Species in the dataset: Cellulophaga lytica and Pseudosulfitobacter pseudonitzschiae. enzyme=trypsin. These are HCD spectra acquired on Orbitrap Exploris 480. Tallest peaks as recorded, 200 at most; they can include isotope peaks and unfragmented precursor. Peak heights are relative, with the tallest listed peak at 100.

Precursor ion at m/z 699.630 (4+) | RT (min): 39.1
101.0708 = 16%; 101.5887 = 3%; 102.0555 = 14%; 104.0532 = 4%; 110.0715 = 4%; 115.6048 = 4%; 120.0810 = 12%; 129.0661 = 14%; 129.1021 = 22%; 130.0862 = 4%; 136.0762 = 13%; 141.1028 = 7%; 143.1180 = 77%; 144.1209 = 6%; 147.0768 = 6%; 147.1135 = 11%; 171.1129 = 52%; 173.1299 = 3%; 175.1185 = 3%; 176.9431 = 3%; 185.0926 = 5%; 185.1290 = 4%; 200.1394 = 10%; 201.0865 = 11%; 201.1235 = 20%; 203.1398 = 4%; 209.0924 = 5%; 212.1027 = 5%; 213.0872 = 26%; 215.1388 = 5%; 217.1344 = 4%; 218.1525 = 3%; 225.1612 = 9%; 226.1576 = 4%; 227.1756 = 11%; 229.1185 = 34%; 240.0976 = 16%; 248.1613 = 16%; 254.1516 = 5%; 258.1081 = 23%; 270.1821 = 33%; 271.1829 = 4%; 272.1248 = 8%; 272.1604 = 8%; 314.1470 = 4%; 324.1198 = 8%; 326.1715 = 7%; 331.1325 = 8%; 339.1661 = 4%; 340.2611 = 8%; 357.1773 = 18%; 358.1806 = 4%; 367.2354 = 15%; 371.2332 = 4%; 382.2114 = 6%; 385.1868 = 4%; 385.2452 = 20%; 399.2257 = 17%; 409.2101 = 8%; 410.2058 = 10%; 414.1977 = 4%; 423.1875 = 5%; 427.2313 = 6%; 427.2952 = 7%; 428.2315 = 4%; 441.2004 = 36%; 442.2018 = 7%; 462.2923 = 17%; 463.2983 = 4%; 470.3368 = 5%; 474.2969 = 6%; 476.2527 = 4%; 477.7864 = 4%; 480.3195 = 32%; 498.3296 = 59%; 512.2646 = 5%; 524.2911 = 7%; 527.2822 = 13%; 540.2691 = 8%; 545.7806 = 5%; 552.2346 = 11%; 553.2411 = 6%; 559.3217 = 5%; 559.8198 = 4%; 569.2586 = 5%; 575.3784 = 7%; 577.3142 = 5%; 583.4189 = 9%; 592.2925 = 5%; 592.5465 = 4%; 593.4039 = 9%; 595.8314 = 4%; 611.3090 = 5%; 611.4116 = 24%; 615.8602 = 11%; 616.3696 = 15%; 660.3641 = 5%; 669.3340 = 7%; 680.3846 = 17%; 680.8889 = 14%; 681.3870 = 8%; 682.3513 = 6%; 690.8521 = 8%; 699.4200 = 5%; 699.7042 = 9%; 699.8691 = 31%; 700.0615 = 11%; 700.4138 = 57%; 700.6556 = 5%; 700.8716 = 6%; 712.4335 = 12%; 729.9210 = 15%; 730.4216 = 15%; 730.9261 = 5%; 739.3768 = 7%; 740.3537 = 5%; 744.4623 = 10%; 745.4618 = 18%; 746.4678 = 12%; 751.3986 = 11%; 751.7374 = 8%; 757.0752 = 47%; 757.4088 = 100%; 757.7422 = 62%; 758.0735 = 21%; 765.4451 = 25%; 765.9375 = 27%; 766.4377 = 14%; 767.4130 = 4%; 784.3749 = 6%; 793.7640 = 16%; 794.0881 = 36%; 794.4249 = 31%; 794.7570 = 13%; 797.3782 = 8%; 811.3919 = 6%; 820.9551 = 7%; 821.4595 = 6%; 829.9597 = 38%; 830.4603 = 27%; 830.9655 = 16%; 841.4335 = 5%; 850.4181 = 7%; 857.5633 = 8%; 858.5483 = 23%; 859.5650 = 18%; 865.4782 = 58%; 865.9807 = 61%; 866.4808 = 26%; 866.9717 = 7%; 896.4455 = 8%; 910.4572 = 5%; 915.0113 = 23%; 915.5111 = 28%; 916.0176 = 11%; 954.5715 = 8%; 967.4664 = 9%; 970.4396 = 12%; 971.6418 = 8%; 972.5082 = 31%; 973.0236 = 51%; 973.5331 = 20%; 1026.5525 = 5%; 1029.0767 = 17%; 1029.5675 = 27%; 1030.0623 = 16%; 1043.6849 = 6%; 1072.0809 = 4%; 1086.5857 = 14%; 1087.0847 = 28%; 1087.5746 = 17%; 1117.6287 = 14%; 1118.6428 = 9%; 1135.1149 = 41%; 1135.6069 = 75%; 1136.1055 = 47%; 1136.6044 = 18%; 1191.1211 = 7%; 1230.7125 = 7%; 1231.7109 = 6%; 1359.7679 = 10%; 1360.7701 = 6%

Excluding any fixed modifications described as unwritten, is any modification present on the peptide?
No modifications to list.

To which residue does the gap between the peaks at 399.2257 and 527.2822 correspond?
Subtraction gives 128.0565, which matches the residue mass of glutamine (Q) (128.0586).

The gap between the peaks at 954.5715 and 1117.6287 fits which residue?
Taking the difference yields 163.0572, in agreement with tyrosine (Y), residue mass 163.0633.

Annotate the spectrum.
* 147.11 = y1+ +K
* 248.16 = y2+ +T
* 462.29 = y4+ +TI
* 575.38 = y5+ +I
* 712.43 = y6+ +H
* 954.57 = y8+ +NK
* 477.79 = y8++
* 1117.63 = y9+ +Y
* 559.32 = y9++
* 1230.71 = y10+ +L
* 615.86 = y10++
* 1359.77 = y11+ +E
* 680.38 = y11++
* 729.92 = y12++ +V
* 765.45 = y13++ +A
* 829.96 = y14++ +E
* 865.48 = y15++ +A
* 577.31 = y15+++
* 915.01 = y16++ +V
* 972.51 = y17++ +D
* 1029.08 = y18++ +L
* 1086.59 = y19++ +D
* 1135.11 = y20++ +P
* 757.08 = y20+++
* 171.11 = b2+ +GI
* 270.18 = b3+ +V
* 399.23 = b4+ +E
* 527.28 = b5+ +Q
* 739.38 = b7+ +PD
* 967.47 = b9+ +LD
* 129.10 = y1-H2O+
* 130.09 = y1-NH3+
* 820.96 = y14-H2O++
* 143.12 = a2+
* 272.12 = internal-AEA
* 326.17 = internal-PDL
* 339.17 = internal-VEQ-H2O
* 357.18 = internal-VEQ
* 441.20 = internal-PDLD
* 540.27 = internal-PDLDV
* 101.07 = imm Q
* 102.06 = imm E
* 110.07 = imm H
* 136.08 = imm Y
* 144.12 = a2+ isotope
* 271.18 = b3+ isotope
* 358.18 = internal-VEQ isotope
* 442.20 = internal-PDLD isotope
* 463.30 = y4+ isotope
* 559.82 = y9++ isotope
* 680.89 = y11++ isotope
* 681.39 = y11++ 2nd isotope
* 730.42 = y12++ isotope
* 730.93 = y12++ 2nd isotope
* 757.41 = y20+++ isotope
* 757.74 = y20+++ 2nd isotope
* 758.07 = y20+++ 3rd isotope
* 821.46 = y14-H2O++ isotope
* 830.46 = y14++ isotope
* 830.97 = y14++ 2nd isotope
* 865.98 = y15++ isotope
* 866.48 = y15++ 2nd isotope
* 915.51 = y16++ isotope
* 916.02 = y16++ 2nd isotope
* 1087.08 = y19++ isotope
* 1135.61 = y20++ isotope
* 1136.11 = y20++ 2nd isotope
* 1136.60 = y20++ 3rd isotope
* 1231.71 = y10+ isotope
* 1360.77 = y11+ isotope

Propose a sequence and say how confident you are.
GIVEQPDLDVAEAVELYNKHITITK
Match probability: 99%

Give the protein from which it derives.
Nucleotide modification associated domain-containing protein (Celly_2321, F0RGF0, Cellulophaga lytica), residues 85 to 109.